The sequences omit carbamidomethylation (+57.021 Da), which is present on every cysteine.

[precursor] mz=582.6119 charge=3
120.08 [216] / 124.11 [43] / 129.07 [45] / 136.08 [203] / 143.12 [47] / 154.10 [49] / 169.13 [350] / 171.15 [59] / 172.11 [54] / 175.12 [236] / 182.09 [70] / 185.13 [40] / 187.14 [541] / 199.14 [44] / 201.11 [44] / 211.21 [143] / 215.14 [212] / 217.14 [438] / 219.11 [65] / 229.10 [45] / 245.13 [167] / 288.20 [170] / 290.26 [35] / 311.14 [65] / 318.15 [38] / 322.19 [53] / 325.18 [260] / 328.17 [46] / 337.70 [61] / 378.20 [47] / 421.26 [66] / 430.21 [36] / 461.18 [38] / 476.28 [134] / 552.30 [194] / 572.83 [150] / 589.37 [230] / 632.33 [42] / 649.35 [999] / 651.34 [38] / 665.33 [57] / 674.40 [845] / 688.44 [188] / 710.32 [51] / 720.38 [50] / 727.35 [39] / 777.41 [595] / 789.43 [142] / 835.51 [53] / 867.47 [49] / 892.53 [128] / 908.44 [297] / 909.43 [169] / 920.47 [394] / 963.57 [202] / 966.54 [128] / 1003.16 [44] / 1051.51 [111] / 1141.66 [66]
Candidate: TLYMSGGQMGAPMVFR
ID confidence: almost certain
Also possible: none
Mods: none; Theoretical neutral mass: 1744.8099 Da; Matched intensity: 45%; From protein: Pyruvate dehydrogenase E1 component subunit beta (pdhB, Q57D11); Taxon: Brucella abortus
Interpreted peaks:
mz,ion
649.35,y(5)
777.41,y(7)
187.14,a(2)
908.44,y(8)
325.18,y(5)++
175.12,y(1)
120.08,Imm-F
215.14,b(2)
136.08,Imm-Y
552.30,y(4)
421.26,y(3)
322.19,y(2)
710.32,b(7)
720.38,y(6)
378.20,b(3)
328.17,int. PMV
129.07,int. GA
229.10,int. PM
201.11,int. PM-CO
632.33,y(5)-NH3
Likely co-fragmented peptide: IMMDPALFAR [z=2] - b(2) 245.13, y(6) 674.40, y(7) 789.43, y(8) 920.47, y(9) 1051.51

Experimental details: Sampled organism(s): Brucella abortus. Conditions of this sample: strain: 104-M; material: cells. Proteins were cut into peptides with trypsin. Tandem mass spectra were obtained on Q Exactive.